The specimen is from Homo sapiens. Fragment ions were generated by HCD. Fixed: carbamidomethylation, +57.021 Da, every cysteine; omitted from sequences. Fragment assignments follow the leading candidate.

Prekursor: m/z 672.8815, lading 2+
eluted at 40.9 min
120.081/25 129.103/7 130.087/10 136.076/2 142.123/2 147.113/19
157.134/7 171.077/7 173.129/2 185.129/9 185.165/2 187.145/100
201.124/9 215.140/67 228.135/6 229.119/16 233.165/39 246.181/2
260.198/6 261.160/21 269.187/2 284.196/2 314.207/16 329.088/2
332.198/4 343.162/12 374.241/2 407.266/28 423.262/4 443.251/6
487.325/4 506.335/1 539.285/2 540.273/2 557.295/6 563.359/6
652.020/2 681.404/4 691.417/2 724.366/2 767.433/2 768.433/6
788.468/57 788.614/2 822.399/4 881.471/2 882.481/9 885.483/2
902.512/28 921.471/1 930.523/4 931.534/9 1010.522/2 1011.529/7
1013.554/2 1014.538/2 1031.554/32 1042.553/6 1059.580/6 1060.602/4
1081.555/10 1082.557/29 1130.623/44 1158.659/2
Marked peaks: 147.113 = y(1) +K | 260.198 = y(2) +I | 407.266 = y(3) +F | 506.335 = y(4) +V | 563.359 = y(5) +G | 691.417 = y(6) +Q | 788.468 = y(7) +P | 902.512 = y(8) +N | 1031.554 = y(9) +E | 1130.623 = y(10) +V | 215.140 = b(2) +TI | 314.207 = b(3) +V | 443.251 = b(4) +E | 557.295 = b(5) +N | 129.103 = y(1)-H2O | 130.087 = y(1)-NH3 | 885.483 = y(8)-NH3 | 539.285 = b(5)-H2O | 540.273 = b(5)-NH3 | 822.399 = b(8)-NH3 | 921.471 = b(9)-NH3 | 187.145 = a(2) | 201.124 = internal VE-CO | 229.119 = internal VE | 233.165 = internal FI-CO | 261.160 = internal FI | 343.162 = internal VEN | 120.081 = Imm-F
Proposed peptide: TIVENPQGVFIK
Estimated confidence: 0.99
Modifications: none
Error: +2.6 ppm
Intensity explained: 77%
Cleavages seen: 10 of 11
Species: Homo sapiens
Precursor neutral mass: 1343.748 Da
Order not shown by the fragments: T1-I2